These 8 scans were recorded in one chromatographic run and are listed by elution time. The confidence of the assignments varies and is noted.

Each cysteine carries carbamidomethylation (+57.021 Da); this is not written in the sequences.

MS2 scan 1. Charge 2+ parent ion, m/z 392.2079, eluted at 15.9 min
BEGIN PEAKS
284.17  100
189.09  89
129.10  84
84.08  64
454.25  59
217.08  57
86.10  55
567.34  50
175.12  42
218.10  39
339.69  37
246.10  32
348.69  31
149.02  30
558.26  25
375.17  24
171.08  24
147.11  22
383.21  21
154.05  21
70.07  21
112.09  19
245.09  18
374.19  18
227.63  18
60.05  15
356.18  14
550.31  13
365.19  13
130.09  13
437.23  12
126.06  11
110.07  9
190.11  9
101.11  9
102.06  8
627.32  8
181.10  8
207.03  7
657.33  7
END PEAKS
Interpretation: SEIAAHR
Match confidence: low
Competing matches: SEAIAHR - very low
Two adjacent residues could be the other way round.
Neutral mass: 782.401 Da
What each peak is, assuming the first: 60.05 (a1); 86.10 (imm L/I); 102.06 (imm E); 110.07 (imm H); 112.09 (imm R-17); 175.12 (y1); 189.09 (a2); 217.08 (b2); 227.63 (y4^2); 284.17 (y5^2); 339.69 (y6-18^2); 348.69 (y6^2); 437.23 (y4-17); 454.25 (y4); 550.31 (y5-17); 567.34 (y5)

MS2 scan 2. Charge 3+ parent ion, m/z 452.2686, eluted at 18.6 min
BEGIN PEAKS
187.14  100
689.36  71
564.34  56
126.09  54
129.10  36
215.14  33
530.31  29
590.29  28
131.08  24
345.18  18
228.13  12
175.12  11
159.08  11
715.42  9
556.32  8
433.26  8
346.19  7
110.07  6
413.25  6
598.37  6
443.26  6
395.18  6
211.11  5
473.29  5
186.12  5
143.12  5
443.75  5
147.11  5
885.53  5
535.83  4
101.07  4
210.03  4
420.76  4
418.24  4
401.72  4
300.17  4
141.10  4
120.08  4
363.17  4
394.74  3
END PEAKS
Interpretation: unknown
Neutral mass: 1353.784 Da

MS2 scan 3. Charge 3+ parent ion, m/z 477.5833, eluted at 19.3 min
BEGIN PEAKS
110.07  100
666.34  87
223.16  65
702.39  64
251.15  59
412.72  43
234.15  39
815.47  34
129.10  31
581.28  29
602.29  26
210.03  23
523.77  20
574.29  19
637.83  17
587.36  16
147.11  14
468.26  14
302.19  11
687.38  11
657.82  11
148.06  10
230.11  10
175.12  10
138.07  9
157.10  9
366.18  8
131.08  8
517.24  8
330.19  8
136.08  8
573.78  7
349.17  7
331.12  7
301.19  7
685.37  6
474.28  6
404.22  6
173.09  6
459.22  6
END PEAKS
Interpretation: VGIDNTEENRRK
Match confidence: high
Competing matches: nothing close
Modified residues: none
Intensity explained: 26%
Bond coverage: 5 of 11
Protein match: fructose-bisphosphate aldolase (FBA1, D7FPZ7)
Position in protein: 102-113
Neutral mass: 1429.728 Da
What each peak is: 129.10 (a2); 147.11 (y1); 157.10 (b2); 331.12 (DNT internal); 523.77 (y8^2); 581.28 (y9^2); 637.83 (y10^2); 657.82 (y11-17^2); 666.34 (y11^2)

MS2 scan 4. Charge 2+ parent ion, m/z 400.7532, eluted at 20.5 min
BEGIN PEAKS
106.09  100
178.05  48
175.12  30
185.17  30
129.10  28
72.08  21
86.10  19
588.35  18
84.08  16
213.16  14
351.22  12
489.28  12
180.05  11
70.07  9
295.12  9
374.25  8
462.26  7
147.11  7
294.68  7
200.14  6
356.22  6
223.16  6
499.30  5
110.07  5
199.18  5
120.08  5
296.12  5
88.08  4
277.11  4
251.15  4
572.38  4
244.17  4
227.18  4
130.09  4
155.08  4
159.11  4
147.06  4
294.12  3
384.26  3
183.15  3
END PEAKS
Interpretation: VLVDKAR
Match confidence: fairly high
Competing matches: nothing close
Modified residues: none
Intensity explained: 38%
Bond coverage: 5 of 6
Protein match: Proteasome subunit alpha type (Esi_0003_0161, D7FW08)
Position in protein: 84-90
Neutral mass: 799.492 Da
What each peak is: 72.08 (imm V); 84.08 (imm K-17); 86.10 (imm L/I); 175.12 (y1); 185.17 (a2); 213.16 (b2); 294.68 (y5^2); 351.22 (y6^2); 374.25 (y3); 489.28 (y4); 588.35 (y5)

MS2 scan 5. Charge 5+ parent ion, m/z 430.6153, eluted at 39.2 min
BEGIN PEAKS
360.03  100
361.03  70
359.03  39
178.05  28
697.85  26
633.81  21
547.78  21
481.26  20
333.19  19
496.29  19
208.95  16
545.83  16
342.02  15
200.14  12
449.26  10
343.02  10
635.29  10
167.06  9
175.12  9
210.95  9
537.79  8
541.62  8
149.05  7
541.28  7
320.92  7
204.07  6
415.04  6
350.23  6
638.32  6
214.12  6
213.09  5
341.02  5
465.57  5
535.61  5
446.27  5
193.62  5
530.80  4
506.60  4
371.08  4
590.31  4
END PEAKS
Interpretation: no confident match
Neutral mass: 2148.040 Da

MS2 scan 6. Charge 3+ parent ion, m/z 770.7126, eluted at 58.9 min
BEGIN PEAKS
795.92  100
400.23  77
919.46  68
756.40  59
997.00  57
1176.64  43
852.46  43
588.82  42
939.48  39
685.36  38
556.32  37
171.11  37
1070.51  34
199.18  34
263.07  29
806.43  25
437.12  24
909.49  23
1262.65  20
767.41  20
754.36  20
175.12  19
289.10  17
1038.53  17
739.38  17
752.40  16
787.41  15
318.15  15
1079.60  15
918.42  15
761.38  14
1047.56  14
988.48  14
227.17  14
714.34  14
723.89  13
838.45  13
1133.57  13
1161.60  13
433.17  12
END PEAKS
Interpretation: AVM[Oxidation]D[Methyl]CLGSALTNKYAEGVPGAR
Match confidence: high
Competing matches: nothing close
Modified residues: oxidation on M3 and methylation on D4
Intensity explained: 64%
Bond coverage: 15 of 21
Protein match: Serine hydroxymethyltransferase (SHMT2, D8LFD6)
Position in protein: 50-71
Neutral mass: 2309.116 Da
What each peak is: 171.11 (b2); 175.12 (y1); 318.15 (b3); 400.23 (y4); 437.12 (M[Oxidation]D[Methyl]C internal); 556.32 (y6); 685.36 (y7); 723.89 (y14^2); 739.38 (y8-17); 756.40 (y8); 767.41 (y15^2); 787.41 (y16-17^2); 795.92 (y16^2); 852.46 (y17^2); 919.46 (y9); 988.48 (y19-17^2); 997.00 (y19^2); 1047.56 (y10); 1070.51 (y20^2); 1161.60 (y11); 1262.65 (y12)

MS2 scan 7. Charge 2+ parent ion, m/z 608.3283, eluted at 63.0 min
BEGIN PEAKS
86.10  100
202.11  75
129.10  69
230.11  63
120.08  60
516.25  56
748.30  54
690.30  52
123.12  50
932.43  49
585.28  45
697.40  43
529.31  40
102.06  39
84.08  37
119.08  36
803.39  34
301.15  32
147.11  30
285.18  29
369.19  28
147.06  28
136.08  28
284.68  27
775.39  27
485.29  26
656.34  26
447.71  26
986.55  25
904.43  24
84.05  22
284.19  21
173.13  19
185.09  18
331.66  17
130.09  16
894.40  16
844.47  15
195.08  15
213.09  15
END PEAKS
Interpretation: TQAAFPAPWVK
Match confidence: fairly high
Competing matches: nothing close
Modified residues: none
Intensity explained: 33%
Bond coverage: 6 of 10
Protein match: Glycine cleavage system P protein (Esi_0221_0023, D7FRW0)
Position in protein: 953-963
Neutral mass: 1214.642 Da
What each peak is: 84.05 (imm Q-17); 84.08 (imm K-17); 120.08 (imm F); 129.10 (y1-18); 130.09 (y1-17); 147.11 (y1); 213.09 (b2-17); 230.11 (b2); 301.15 (b3); 529.31 (y4); 697.40 (y6); 844.47 (y7); 986.55 (y9)

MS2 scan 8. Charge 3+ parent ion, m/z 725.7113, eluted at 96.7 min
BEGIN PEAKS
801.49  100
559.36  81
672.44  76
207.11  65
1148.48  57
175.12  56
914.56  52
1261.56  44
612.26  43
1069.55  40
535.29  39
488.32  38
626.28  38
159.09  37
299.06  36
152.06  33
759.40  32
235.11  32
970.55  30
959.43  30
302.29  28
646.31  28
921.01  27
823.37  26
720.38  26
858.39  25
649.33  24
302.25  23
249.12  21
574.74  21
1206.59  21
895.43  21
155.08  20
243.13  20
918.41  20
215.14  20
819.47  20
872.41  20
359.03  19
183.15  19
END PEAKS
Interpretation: AM[Oxidation]EGEKLEDEIIEIATVLR
Match confidence: fairly high
Competing matches: nothing close
Modified residues: oxidation on M2
Intensity explained: 39%
Bond coverage: 7 of 18
Protein match: Uncharacterized protein (Esi_0144_0021, D7FKG2)
Position in protein: 32-50
Neutral mass: 2174.112 Da
What each peak is: 155.08 (b2-64); 175.12 (y1); 488.32 (y4); 559.36 (y5); 574.74 (b10^2); 672.44 (y6); 801.49 (y7); 914.56 (y8); 1148.48 (b10); 1261.56 (b11)

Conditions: Source organism: Ectocarpus siliculosus. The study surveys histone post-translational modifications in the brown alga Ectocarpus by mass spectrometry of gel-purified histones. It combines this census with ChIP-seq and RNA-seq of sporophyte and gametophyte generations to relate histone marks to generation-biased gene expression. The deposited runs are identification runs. Sample conditions: strain: Ec32; material: histones from isolated nuclei; extract: acid-extracted histones, SDS-PAGE gel band, protease digest. Peptides were produced with trypsin as the protease. The instrument was Q Exactive HF-X, and the fragmentation method was HCD.